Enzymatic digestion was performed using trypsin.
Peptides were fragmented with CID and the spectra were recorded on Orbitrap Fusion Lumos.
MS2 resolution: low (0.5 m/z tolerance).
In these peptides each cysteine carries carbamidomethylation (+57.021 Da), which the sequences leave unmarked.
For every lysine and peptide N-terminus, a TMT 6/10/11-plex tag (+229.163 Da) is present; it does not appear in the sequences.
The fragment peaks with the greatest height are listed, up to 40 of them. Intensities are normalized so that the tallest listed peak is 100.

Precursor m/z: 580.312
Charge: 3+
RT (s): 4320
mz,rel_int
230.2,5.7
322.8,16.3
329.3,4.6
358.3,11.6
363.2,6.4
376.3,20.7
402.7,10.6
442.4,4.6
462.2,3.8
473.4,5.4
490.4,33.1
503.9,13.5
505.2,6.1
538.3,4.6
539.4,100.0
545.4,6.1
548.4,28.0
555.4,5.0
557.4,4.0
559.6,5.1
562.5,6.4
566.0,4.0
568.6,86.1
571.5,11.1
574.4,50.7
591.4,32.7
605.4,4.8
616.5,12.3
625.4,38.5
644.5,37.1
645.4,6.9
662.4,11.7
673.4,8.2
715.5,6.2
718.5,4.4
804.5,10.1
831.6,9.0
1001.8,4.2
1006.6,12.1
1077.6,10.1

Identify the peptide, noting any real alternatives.
AMLVCSDAATNK (confident, 99%)

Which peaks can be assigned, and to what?
b4^2+ or y4-18^2+	322.8
y1-18	358.3
y1	376.3
b5^2+	402.7
y2-17	473.4
y2	490.4
b7^2+	503.9
b8^2+	539.4
b3	545.4
y8^2+	548.4
b9-18^2+	566.0
y3	591.4
a4 or b10-18^2+	616.5
b10^2+	625.4
b4	644.5
y4	662.4
b11-18^2+	673.4
y5-18	715.5
b5	804.5
y6-17	831.6
b7	1006.6
b8	1077.6

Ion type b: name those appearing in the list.
b3, b4, b5, b7, b8 and b10.

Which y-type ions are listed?
y1, y2, y3, y4 and y8.